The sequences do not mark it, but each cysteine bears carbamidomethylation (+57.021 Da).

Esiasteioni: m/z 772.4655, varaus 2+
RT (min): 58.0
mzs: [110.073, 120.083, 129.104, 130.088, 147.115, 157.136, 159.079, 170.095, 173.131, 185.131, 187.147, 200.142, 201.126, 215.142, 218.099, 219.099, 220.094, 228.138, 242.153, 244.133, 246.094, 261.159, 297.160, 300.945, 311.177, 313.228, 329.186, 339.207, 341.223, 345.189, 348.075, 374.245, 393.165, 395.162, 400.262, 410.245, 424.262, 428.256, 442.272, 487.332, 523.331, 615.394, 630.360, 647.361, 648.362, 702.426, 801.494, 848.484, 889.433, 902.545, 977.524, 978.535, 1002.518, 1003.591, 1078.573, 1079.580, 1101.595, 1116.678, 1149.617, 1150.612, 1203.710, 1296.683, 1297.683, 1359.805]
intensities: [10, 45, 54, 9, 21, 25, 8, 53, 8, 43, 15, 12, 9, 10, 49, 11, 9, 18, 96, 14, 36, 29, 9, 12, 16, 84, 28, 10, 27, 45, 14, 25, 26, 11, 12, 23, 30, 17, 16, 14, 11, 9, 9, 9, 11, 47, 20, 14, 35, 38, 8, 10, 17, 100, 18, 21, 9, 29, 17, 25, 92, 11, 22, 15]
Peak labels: y(1) +K (147.12) | y(2) +N (261.16) | y(3) +L (374.25) | y(4) +I (487.33) | y(5) +Q (615.39) | y(6) +S (702.43) | y(7) +V (801.49) | y(8) +T (902.55) | y(9) +T (1003.59) | y(10) +I (1116.68) | y(11) +S (1203.71) | y(13) +GV (1359.81) | b(2) +LA (185.13) | b(3) +G (242.15) | b(4) +V (341.22) | b(5) +S (428.26) | y(1)-H2O (129.10) | y(1)-NH3 (130.09) | y(2)-NH3 (244.13) | b(5)-H2O (410.25) | b(6)-H2O (523.33) | a(2) (157.14) | a(4) (313.23) | a(5) (400.26) | int. SI-CO (173.13) | int. IT-CO (187.15) | int. LN-CO (200.14) | int. SI (201.13) | int. IT (215.14) | int. LN (228.14) | int. SQI-H2O (311.18) | int. SQI (329.19) | int. SQIL (442.27)
Peptide call: LAGVSITTVSQILNK [99%]
Mods: none
Calculated mass: 1542.8981 Da
Precursor mass error: +11.9 ppm
Cleavages seen: 13 of 14
Observed mass: 1542.916 Da
Order not shown by the fragments: L1-A2

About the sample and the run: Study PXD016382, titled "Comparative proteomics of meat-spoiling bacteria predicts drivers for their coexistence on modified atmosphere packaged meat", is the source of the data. The peptides come from proteins digested with trypsin. The peptide ions were fragmented by HCD; the mass spectrometer was Q Exactive HF-X.